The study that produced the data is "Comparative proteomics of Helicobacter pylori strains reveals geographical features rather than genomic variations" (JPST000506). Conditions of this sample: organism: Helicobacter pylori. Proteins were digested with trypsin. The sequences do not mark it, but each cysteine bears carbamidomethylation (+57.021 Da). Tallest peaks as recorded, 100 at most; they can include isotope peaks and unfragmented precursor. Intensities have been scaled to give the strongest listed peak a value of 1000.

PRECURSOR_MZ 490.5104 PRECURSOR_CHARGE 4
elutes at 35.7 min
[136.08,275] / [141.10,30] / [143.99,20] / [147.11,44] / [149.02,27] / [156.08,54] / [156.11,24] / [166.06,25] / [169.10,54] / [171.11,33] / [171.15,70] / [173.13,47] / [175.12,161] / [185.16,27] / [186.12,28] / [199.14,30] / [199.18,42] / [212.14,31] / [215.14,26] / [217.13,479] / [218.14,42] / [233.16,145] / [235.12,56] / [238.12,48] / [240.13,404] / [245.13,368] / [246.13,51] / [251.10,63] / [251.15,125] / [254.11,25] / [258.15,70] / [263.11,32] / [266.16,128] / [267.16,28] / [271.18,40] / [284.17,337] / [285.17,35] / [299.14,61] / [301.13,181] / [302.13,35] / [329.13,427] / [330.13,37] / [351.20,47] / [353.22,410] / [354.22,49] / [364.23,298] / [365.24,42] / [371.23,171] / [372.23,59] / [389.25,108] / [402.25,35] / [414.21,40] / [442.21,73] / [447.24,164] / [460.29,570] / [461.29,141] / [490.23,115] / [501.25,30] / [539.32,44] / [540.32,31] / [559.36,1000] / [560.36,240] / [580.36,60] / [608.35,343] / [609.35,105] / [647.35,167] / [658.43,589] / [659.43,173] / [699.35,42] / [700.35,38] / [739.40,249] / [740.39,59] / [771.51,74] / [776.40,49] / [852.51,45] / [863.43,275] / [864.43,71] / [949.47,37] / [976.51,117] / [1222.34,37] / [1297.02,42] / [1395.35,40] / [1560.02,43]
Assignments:
- y1 +K, 147.11
- y2 +H, 284.17
- y3 +Y, 447.24
- y5 +SL, 647.35
- y6 +E, 776.40
- y7 +S, 863.43
- y8 +I, 976.51
- b3 +LLH, 364.23
- b5 +PF, 608.35
- b6 +M, 739.40
- b12++, 700.35
- y2-H2O, 266.16
- a2, 199.18
- a5, 580.36
- int. LYH, 414.21
- int. SLYH, 501.25
- Y immonium, 136.08
- y2-H2O M+1, 267.16
- y2 M+1, 285.17
- b3 M+1, 365.24
- b5 M+1, 609.35
Peptide candidates:
1. LLHPFMPFISESLYHK | 99%
Precursor error: +0.0 ppm; Matched intensity: 27%; Cleavages seen: 11 of 15; From protein: Valine--tRNA ligase (valS, P56000); Organism: Helicobacter pylori; Stretches of unproven order: L1-H3, P4-F5, P7-F8